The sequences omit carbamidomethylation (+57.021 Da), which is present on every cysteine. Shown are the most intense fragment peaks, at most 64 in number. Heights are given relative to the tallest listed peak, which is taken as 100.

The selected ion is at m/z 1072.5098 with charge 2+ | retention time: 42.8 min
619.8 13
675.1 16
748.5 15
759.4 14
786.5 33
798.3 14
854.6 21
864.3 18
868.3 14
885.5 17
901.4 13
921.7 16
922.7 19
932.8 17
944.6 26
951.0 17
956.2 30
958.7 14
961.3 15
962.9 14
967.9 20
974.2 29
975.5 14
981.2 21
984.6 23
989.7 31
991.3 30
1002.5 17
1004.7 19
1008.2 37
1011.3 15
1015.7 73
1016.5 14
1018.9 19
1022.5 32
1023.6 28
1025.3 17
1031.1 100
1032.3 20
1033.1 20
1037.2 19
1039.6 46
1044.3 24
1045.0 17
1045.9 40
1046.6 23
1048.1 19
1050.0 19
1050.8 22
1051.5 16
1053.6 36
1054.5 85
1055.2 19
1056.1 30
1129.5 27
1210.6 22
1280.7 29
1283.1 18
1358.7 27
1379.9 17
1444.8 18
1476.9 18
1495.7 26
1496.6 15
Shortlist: {"GTFETIHVEDAQGHQFATR": "90%"}
PTMs: none
Formula: C93H138N28O31
Calculated monoisotopic mass: 2143.0083 Da
Mass error: -1.5 ppm
Matched intensity: 20%
Cleavages seen: 7 of 18
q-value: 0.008
Peak labels:
619.8 13 none
675.1 16 none
748.5 15 y13++
759.4 14 y6
786.5 33 b7
798.3 14 none
854.6 21 none
864.3 18 none
868.3 14 none
885.5 17 b8
901.4 13 none
921.7 16 none
922.7 19 none
932.8 17 none
944.6 26 y8
951.0 17 none
956.2 30 none
958.7 14 none
961.3 15 none
962.9 14 none
967.9 20 none
974.2 29 none
975.5 14 none
981.2 21 none
984.6 23 none
989.7 31 none
991.3 30 none
1002.5 17 none
1004.7 19 none
1008.2 37 none
1011.3 15 none
1015.7 73 y9
1016.5 14 y9 iso1
1018.9 19 none
1022.5 32 none
1023.6 28 none
1025.3 17 none
1031.1 100 none
1032.3 20 none
1033.1 20 none
1037.2 19 none
1039.6 46 none
1044.3 24 y18++
1045.0 17 none
1045.9 40 none
1046.6 23 none
1048.1 19 none
1050.0 19 none
1050.8 22 none
1051.5 16 none
1053.6 36 none
1054.5 85 none
1055.2 19 none
1056.1 30 none
1129.5 27 b10
1210.6 22 none
1280.7 29 none
1283.1 18 none
1358.7 27 y12
1379.9 17 none
1444.8 18 none
1476.9 18 none
1495.7 26 y13
1496.6 15 y13 iso1

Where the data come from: enzyme=trypsin. Ion dissociation was performed by CID. Fragment tolerance: 0.5 m/z.